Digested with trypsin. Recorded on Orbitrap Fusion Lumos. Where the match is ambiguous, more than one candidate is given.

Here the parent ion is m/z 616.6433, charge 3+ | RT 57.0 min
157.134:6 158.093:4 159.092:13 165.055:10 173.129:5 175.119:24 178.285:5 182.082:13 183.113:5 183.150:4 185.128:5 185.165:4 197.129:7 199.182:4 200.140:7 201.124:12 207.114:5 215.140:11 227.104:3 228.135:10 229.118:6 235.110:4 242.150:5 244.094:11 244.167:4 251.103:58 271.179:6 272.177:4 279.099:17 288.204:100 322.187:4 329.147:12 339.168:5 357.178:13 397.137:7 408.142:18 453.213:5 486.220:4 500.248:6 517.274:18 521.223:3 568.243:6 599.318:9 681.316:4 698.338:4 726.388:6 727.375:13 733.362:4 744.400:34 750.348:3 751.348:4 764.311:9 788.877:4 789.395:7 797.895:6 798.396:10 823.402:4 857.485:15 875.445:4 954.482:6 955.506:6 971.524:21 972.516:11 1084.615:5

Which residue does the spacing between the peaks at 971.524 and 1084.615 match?
Observed difference: 113.091. Matching residue: leucine or isoleucine (L/I). Residue mass: 113.084.

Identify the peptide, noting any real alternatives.
DYEINELNIQVNDLR
Posterior probability: 99%
Not ruled out: none found

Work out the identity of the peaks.
y1-NH3 158.093, y1 175.119, internal-IN-CO 200.140, internal-DL-CO 201.124, internal-IN 228.135, internal-DL 229.118, internal-IQ 242.150, internal-NE 244.094, a2 251.103, y2-NH3 271.179, b2 279.099, y2 288.204, internal-VND 329.147, internal-EIN-H2O 339.168, internal-EIN 357.178, b3 408.142, internal-EINE 486.220, y4-NH3 500.248, y4 517.274, b4 521.223, y5-NH3 599.318, y6-H2O 726.388, y6-NH3 727.375, y6 744.400, b6 764.311, y7 857.485, y8 971.524, y9 1084.615

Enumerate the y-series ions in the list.
y1, y2, y4, y6, y7, y8 and y9.

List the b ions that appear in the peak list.
b2, b3, b4 and b6.

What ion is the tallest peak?
Assignment for m/z 288.204: y2, i.e. the last 2 residues (LR), charge 1+.